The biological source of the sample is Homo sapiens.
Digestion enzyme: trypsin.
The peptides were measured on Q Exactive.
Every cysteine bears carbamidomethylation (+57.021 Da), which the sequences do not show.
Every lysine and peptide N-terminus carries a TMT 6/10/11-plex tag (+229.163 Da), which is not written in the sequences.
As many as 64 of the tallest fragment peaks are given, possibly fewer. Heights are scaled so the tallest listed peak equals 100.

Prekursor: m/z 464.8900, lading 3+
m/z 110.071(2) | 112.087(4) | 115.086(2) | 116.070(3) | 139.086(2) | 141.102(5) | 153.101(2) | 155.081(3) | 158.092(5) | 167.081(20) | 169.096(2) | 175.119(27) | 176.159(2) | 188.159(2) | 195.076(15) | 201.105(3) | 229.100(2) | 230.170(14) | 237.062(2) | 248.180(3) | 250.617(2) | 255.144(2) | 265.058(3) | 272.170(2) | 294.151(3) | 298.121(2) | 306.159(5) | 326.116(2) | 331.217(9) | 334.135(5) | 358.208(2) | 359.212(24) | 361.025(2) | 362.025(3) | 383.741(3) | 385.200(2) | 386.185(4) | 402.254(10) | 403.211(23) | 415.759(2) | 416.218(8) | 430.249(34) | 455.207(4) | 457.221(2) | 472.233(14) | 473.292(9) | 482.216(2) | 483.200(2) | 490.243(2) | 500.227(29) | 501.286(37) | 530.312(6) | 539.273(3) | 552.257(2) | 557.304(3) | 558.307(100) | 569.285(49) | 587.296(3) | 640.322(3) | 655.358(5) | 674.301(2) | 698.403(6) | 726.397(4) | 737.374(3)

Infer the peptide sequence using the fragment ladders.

The neutral mass is 1391.648 Da for the 3+ precursor at m/z 464.8900.

y ladder from the C-terminus, baseline water + proton = 19.018:
y1 175.119: +156.101 = R
y2 306.159: +131.040 = M
y3 403.211: +97.052 = P
Subtracting the last y ion from MH+: 989.44 = residues not identified by this step

In the b series, reading runs from the N-terminus and begins at a proton (1.007):
b1 359.212: +358.205 = E with the terminal +229.16
b2 430.249: +71.037 = A
b3 501.286: +71.037 = A
b4 558.307: +57.021 = G
b5 655.358: +97.051 = P
b6 726.397: +71.039 = A

b 726.397 plus y 403.211 differs from the neutral mass plus two protons by 264.05 = residues not identified by this step

Together the steps give EAAGPA{264.05}PMR, with each open stretch written as its mass.

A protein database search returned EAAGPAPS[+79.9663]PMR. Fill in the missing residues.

Gap 264.05 -> PS[+79.9663] (264.051)
Calculated mass 1391.647 Da; observed 1391.648 Da.

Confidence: 99%
Peaks accounted for: 558.307 -> b4, 569.285 -> y5-H3PO4, 501.286 -> b3, 430.249 -> b2, 175.119 -> y1, 359.212 -> b1, 403.211 -> y3, 472.233 -> y4-H3PO4, 230.170 -> whole tag, 402.254 -> a2, 473.292 -> a3, 331.217 -> a1, 698.403 -> a6, 530.312 -> a4, 158.092 -> y1-NH3, 334.135 -> y5²⁺, 306.159 -> y2, 655.358 -> b5, 141.102 -> internal-PA-CO, 726.397 -> b6, 386.185 -> y3-NH3, 112.087 -> immonium R-NH3, 155.081 -> internal-GP, 737.374 -> y7-H3PO4, 265.058 -> internal-PS[+79.9663], 640.322 -> y6-H3PO4, 201.105 -> internal-PM-CO, 169.096 -> internal-PA, 229.100 -> internal-PM, 385.200 -> y3-H2O, 237.062 -> internal-PS[+79.9663]-CO